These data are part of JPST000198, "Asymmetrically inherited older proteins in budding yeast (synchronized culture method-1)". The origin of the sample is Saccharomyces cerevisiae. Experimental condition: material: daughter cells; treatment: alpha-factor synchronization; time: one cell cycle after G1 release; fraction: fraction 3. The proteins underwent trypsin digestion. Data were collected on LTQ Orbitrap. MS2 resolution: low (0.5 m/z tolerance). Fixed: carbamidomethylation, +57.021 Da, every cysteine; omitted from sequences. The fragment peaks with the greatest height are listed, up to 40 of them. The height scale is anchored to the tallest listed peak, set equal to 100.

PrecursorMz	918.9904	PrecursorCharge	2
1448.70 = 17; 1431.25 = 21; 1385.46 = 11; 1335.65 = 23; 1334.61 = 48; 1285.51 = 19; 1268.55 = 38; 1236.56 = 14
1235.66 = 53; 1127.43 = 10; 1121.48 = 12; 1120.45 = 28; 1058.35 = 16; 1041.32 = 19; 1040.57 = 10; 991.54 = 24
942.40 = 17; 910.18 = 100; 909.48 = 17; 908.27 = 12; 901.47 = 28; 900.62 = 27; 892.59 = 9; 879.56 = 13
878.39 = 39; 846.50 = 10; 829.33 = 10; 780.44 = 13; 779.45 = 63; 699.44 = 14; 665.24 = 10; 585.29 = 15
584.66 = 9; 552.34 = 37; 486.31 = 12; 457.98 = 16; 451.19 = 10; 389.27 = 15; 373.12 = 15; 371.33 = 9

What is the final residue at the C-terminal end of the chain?
The residue is lysine (K).

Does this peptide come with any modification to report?
The answer is no.

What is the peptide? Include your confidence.
QFNIVDEIVNIYELK, 99%

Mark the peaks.
mz,ion
373.12,b3-NH3+
389.27,y3+
486.31,b4-NH3+
552.34,y4+
585.29,b5-NH3+
665.24,y5+
699.44,b6-H2O+
779.45,y6+
780.44,y6+ M+1
829.33,b7-NH3+
846.50,b7+
878.39,y7+
879.56,y7+ M+1
910.18,precursor-H2O++
942.40,b8-NH3+
991.54,y8+
1040.57,b9-H2O+
1058.35,b9+
1120.45,y9+
1121.48,y9+ M+1
1235.66,y10+
1236.56,y10+ M+1
1268.55,b11-NH3+
1285.51,b11+
1334.61,y11+
1335.65,y11+ M+1
1448.70,b12+